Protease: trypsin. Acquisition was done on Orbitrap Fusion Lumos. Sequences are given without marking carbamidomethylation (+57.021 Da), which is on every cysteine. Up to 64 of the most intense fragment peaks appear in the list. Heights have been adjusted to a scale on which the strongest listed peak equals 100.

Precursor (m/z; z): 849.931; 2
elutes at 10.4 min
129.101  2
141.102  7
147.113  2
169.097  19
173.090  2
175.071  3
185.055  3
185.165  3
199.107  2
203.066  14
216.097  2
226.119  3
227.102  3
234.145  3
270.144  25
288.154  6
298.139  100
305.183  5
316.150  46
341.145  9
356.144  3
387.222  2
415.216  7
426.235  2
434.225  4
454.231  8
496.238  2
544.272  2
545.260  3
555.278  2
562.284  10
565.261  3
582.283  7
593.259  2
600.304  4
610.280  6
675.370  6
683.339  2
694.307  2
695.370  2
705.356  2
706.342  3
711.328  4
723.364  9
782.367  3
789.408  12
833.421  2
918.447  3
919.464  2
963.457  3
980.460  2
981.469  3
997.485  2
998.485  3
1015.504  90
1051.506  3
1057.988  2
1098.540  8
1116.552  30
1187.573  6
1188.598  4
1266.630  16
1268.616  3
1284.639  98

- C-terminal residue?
  Lysine (K).

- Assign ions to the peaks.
  y1-H2O (129.101); internal-PA-CO (141.102); y1 (147.113); internal-PA (169.097); internal-AT (173.090); a2 (175.071); b2-H2O (185.055); internal-TP (199.107); b2 (203.066); internal-PE (227.102); y2 (234.145); internal-PAT (270.144); a3 (288.154); b3-H2O (298.139); y3 (305.183); b3 (316.150); internal-PEN (341.145); a4 (387.222); b4 (415.216); y4 (434.225); internal-PENI (454.231); internal-PATPE (496.238); y5-H2O (544.272); y5-NH3 (545.260); y5 (562.284); internal-PENIQ (582.283); internal-PATPEN (610.280); y6 (675.370); internal-PENIQE (711.328); y7 (789.408); y8 (918.447); y9-H2O (997.485); y9-NH3 (998.485); y9 (1015.504); y10-H2O (1098.540); y10 (1116.552); y12-H2O (1266.630); y12 (1284.639)

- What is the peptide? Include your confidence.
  {"DSLVPATPENIQEASK": "99%"}

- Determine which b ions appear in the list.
  b2, b3 and b4.

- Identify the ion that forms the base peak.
  m/z 298.139 represents b3-H2O, namely the first 3 residues (DSL), charge 1+ after loss of water.

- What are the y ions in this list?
  y1, y2, y3, y4, y5, y6, y7, y8, y9, y10 and y12.

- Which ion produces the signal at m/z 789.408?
  The ion y7 gives the peak at m/z 789.408; it corresponds to the last 7 residues (NIQEASK), charge 1+.